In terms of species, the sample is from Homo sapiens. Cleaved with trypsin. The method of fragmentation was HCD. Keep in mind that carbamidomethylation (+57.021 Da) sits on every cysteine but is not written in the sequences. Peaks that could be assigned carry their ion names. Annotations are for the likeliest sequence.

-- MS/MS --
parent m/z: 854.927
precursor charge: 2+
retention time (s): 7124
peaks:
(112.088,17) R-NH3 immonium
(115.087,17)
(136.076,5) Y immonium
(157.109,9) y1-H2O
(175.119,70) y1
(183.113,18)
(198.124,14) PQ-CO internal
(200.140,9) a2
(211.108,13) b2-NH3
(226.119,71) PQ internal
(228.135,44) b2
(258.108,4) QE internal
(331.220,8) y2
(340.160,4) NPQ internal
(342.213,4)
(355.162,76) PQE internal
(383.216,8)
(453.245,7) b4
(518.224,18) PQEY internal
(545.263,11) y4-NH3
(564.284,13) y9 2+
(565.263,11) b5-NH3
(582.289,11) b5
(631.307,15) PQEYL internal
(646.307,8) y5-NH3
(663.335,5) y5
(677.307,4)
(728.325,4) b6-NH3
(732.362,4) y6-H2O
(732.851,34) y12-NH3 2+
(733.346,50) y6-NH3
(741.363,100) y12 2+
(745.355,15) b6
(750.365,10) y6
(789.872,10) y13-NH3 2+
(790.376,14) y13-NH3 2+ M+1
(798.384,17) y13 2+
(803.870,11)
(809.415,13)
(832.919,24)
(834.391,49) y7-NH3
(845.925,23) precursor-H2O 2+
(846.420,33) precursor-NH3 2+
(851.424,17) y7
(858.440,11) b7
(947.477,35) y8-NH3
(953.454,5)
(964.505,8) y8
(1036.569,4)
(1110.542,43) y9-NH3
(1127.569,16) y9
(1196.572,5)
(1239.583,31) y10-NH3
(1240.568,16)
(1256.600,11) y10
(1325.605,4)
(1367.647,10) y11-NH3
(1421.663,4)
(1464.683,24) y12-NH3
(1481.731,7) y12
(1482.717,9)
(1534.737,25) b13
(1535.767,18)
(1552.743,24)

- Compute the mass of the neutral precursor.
  Neutral mass: 1707.839 Da; formula: (m/z − 1.00728) × 2.

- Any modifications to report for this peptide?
  No, there is none to report.

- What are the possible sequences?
    LNPQEYLTSTACRR (prob. 99%)

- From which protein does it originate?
  SWI/SNF complex subunit SMARCC1 (SMARCC1, Q92922), residues 500 to 513 (other genes whose proteins hold it: 1).

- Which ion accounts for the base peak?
  m/z 741.363, ion y12 2+, the last 12 residues (PQEYLTSTACRR), charge 2+.

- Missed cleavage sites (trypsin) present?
  Missed sites: 1, after R13.

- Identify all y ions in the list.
  y1, y2, y5, y6, y7, y8, y9, y10, y12 and y13.